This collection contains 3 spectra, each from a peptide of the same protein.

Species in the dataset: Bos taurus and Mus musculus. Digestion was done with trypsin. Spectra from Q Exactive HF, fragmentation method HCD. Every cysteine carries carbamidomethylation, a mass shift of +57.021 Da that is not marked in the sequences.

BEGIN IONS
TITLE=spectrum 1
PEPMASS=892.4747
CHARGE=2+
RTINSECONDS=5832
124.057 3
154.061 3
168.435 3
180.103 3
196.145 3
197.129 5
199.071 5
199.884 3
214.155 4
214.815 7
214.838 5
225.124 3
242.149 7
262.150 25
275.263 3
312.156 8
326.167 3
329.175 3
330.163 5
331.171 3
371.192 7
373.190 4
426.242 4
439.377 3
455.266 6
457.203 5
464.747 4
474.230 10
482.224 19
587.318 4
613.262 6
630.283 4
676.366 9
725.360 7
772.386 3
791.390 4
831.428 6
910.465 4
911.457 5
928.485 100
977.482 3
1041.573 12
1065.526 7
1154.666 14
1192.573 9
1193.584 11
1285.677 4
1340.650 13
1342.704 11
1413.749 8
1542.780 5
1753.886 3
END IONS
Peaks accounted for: 262.15 = y(2) +SR, 474.23 = y(4) +PD, 587.32 = y(5) +I, 831.43 = y(7) +PF, 928.49 = y(8) +P, 464.75 = y(8) 2+, 1041.57 = y(9) +I, 1154.67 = y(10) +L, 1285.68 = y(11) +M, 1342.70 = y(12) +G, 1413.75 = y(13) +A, 1542.78 = y(14) +E, 242.15 = b(2) +QL, 371.19 = b(3) +E, 630.28 = b(6) +AGM, 457.20 = y(4)-NH3, 910.47 = y(8)-H2O, 911.46 = y(8)-NH3, 225.12 = b(2)-NH3, 482.22 = b(5)-NH3, 613.26 = b(6)-NH3, 725.36 = b(7)-H2O, 214.16 = a(2), 326.17 = IPD internal, 373.19 = AGML internal, 455.27 = MLIP internal
Rank 1: QLEAGMLIPPFIPDSR [secure, 99%]

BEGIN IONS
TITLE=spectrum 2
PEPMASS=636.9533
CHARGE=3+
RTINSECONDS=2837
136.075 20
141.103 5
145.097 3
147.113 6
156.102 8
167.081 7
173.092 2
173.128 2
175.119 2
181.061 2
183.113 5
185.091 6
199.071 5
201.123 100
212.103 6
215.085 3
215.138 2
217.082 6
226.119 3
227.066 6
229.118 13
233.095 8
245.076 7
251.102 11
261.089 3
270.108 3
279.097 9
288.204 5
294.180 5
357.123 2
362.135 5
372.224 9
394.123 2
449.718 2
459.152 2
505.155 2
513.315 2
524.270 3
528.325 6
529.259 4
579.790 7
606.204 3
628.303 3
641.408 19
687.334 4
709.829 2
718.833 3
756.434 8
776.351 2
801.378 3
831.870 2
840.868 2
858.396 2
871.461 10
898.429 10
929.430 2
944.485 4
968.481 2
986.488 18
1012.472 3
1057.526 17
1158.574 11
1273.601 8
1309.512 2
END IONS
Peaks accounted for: 147.11 = y(1) +K, 372.22 = y(3) +PQ, 528.33 = y(4) +R, 641.41 = y(5) +L, 756.43 = y(6) +D, 871.46 = y(7) +D, 986.49 = y(8) +D, 1057.53 = y(9) +A, 1158.57 = y(10) +T, 579.79 = y(10) 2+, 1273.60 = y(11) +D, 718.83 = y(12) 2+ +Y, 776.35 = y(13) 2+ +D, 840.87 = y(14) 2+ +E, 229.12 = b(2) +DI, 968.48 = y(8)-H2O, 628.30 = y(11)-H2O 2+, 709.83 = y(12)-H2O 2+, 831.87 = y(14)-H2O 2+, 201.12 = a(2), 145.10 = TA-CO internal, 173.09 = TA internal, 199.07 = DT-H2O internal, 217.08 = DT internal, 226.12 = PQ internal, 227.07 = ED-H2O internal, 245.08 = ED internal, 251.10 = DY-CO internal, 279.10 = DY internal, 394.12 = DYD internal, 136.08 = imm(Y)
Rank 1: DIEDYDTADDDLRPQK [secure, 99%]

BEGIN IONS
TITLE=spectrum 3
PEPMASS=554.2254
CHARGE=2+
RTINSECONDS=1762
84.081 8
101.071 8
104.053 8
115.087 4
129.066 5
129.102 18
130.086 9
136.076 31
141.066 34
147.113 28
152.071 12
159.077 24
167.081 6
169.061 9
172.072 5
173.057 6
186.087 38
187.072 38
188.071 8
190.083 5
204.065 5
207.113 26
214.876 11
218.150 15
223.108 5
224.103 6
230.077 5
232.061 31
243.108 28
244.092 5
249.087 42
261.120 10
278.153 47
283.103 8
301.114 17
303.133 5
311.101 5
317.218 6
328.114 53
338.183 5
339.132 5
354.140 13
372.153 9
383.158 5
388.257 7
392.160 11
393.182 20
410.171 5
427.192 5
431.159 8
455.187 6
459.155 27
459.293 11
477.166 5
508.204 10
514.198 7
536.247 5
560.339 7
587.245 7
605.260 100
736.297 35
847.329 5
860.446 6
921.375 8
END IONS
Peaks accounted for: 147.11 = y(1) +K, 278.15 = y(2) +M, 393.18 = y(3) +D, 508.20 = y(4) +D, 605.26 = y(5) +P, 303.13 = y(5) 2+, 736.30 = y(6) +M, 921.38 = y(8) +GQ, 187.07 = b(2) +AD, 244.09 = b(3) +G, 372.15 = b(4) +Q, 129.10 = y(1)-H2O, 130.09 = y(1)-NH3, 587.25 = y(5)-H2O, 847.33 = y(7)-NH3, 169.06 = b(2)-H2O, 354.14 = b(4)-H2O, 159.08 = a(2), 301.11 = DGQ internal, 328.11 = PDD internal, 459.16 = MPDD internal, 84.08 = imm(K-NH3), 101.07 = imm(Q), 104.05 = imm(M)
Rank 1: ADGQMPDDMK [secure, 99%]

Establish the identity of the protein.
Rhodopsin kinase GRK1 (Grk1, Q9WVL4, Mus musculus).

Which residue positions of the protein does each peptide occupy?
DIEDYDTADDDLRPQK (91-106), QLEAGMLIPPFIPDSR (462-477), ADGQMPDDMK (536-545).

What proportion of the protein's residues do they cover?
The protein has 564 residues and they cover 42 of them (7%).